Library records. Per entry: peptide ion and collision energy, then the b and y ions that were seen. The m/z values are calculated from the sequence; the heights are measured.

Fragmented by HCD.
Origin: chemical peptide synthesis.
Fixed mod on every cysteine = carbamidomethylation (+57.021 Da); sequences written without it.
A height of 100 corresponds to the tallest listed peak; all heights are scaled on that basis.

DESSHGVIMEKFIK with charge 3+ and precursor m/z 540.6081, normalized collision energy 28
688.374  100 y12++
245.077  36 b2
601.342  28 y10++
147.113  27 y1
712.290  21 b7
795.443  18 y6
644.858  13 y11++
664.403  13 y5
825.374  11 b8
398.225  9 y6++
532.812  8 y9++
260.197  8 y2
454.767  8 y7++
908.527  7 y7
752.895  5 y13++
680.814  5 b12++
737.356  5 b13++
1064.617  4 y9
613.221  4 b6
407.265  3 y3
356.648  3 b7++
956.414  3 b9
332.109  3 b3

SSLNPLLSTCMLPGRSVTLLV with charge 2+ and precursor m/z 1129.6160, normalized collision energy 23
941.578  100 y9
1533.813  39 y14
1014.534  26 b19++
929.020  26 y17++
1071.077  24 b20++
725.419  22 b7
1317.654  21 b12
1857.034  13 y17
1345.733  13 y12
1446.781  12 y13
1646.897  12 y15
957.992  12 b18++
1054.662  11 y10
402.198  11 b4
1185.702  10 y11
612.335  9 b6
913.499  9 b9
1813.930  7 b17
1204.570  6 b11
907.469  6 b17++
812.451  5 b8
1073.530  5 b10
499.251  4 b5
231.170  4 y2
814.418  4 b15++
445.302  3 y4
844.525  3 y8
1627.829  3 b15
1759.981  2 y16
288.155  2 b3
986.042  2 y18++

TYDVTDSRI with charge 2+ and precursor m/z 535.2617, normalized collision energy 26
805.405  100 y7
591.310  37 y5
380.145  30 b3
265.118  24 b2
690.378  22 y6
375.235  11 y3
490.262  7 y4
479.214  4 b4
968.468  4 y8
484.738  3 y8++
580.261  1 b5
469.714  1 b8++
132.102  1 y1

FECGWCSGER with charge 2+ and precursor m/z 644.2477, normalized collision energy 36
1011.377  100 y8
851.346  81 y7
608.246  71 y5
794.325  31 y6
448.215  29 y4
277.118  27 b2
175.119  23 y1
361.183  12 y3
1140.420  12 y9
437.149  6 b3
506.192  4 y8++
304.162  1 y2

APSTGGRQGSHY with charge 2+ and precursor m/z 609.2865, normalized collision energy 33
573.768  100 y11++
1049.476  46 y10
962.444  28 y9
861.396  24 y8
518.750  21 b11++
319.140  17 y2
481.726  14 y9++
899.433  13 b10
525.242  13 y10++
169.097  12 b2

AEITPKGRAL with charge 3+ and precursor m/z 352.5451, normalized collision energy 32
641.409  100 y6
321.208  71 y6++
544.357  46 y5
416.262  45 y4
371.732  20 y7++
742.457  19 y7
201.087  10 b2
272.682  6 y5++
427.248  4 b8++
492.795  3 y9++
428.274  2 y8++
132.102  2 y1
359.240  1 y3
203.139  1 y2
855.541  1 y8
320.687  1 b6++

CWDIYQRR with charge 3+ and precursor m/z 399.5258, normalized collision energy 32
425.730  100 y6++
368.217  76 y5++
175.119  49 y1
518.770  38 y7++
311.675  17 y4++

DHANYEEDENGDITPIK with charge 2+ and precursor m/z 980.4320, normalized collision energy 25
253.093  100 b2
357.250  68 y3
324.130  55 b3
1707.771  32 y15
1359.627  32 y12
458.297  31 y4
601.237  28 b5
438.173  28 b4
1636.734  26 y14
1230.585  26 y11
1101.542  23 y10
922.919  23 y16++
1522.691  23 y13
680.317  22 y12++
730.279  22 b6
1603.614  22 b14
571.381  19 y5
1389.483  17 b12
147.113  16 y1
974.349  15 b8
986.515  15 y9
1502.567  13 b13
859.322  11 b7
743.430  10 y7
1103.391  10 b9
857.473  6 y8

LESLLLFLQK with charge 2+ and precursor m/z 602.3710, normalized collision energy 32
961.608  100 y8
243.134  72 b2
648.408  49 y5
761.492  47 y6
535.324  47 y4
330.166  33 b3
388.255  26 y3
147.113  21 y1
275.171  20 y2
1090.651  16 y9
874.576  14 y7
443.250  8 b4

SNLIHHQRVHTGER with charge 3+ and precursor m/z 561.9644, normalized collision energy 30
628.821  100 y10++
560.292  52 y9++
685.363  46 y11++
202.082  29 b2
315.166  27 b3
741.905  25 y12++
491.762  14 y8++
175.119  14 y1
755.387  11 b13++
599.290  6 y5
565.309  5 b5
690.866  4 b12++
427.733  3 y7++
462.231  3 y4
493.768  3 b8++

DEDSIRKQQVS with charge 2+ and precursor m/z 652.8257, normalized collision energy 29
600.304  100 b10++
595.312  47 y10++
550.770  44 b9++
473.277  36 y8++
530.791  26 y9++
245.077  25 b2
972.474  14 b8
360.104  13 b3
716.321  13 b6
844.416  13 b7
486.741  11 b8++
447.136  10 b4
745.432  9 y6
333.177  6 y3
1060.575  6 y9
589.330  5 y5
205.118  5 y2
945.548  4 y8
858.516  3 y7
461.235  3 y4
1100.533  3 b9
106.050  2 y1
429.761  1 y7++
560.220  1 b5

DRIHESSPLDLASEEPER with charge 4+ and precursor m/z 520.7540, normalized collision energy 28
575.778  100 b10++
746.332  30 y6
401.214  25 y3
632.320  23 b11++
530.257  16 y4
659.299  11 y5
817.369  8 y7
413.196  7 b7++
667.839  7 b12++
825.385  7 b7
326.164  7 b5++
518.265  7 b9++
175.119  5 y1
522.278  5 b4
373.669  4 y6++
651.321  3 b5
384.188  3 b10+++
1150.549  2 b10
461.723  2 b8++
738.353  2 b6
711.355  1 b13++
1035.522  1 b9
385.219  1 b3

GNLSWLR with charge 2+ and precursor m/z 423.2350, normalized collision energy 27
561.314  100 y4
474.282  67 y3
172.072  58 b2
674.398  46 y5
175.119  18 y1
288.203  16 y2
285.156  6 b3
337.703  4 y5++
372.188  1 b4
281.161  1 y4++

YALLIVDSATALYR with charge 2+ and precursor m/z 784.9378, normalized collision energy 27
995.516  100 y9
348.192  69 b3
1108.600  65 y10
896.447  52 y8
461.276  50 b4
235.108  36 b2
781.420  21 y7
1221.684  21 y11
574.360  16 b5
623.351  10 y5
694.388  9 y6
338.182  6 y2
522.303  5 y4
451.266  4 y3
673.428  4 b6
1334.768  4 y12
175.119  4 y1
788.455  1 b7
554.803  1 y10++
667.888  1 y12++
1405.805  1 y13
611.346  1 y11++
946.524  1 b9
1047.572  1 b10
875.487  1 b8
1118.609  1 b11
1231.693  1 b12
498.261  1 y9++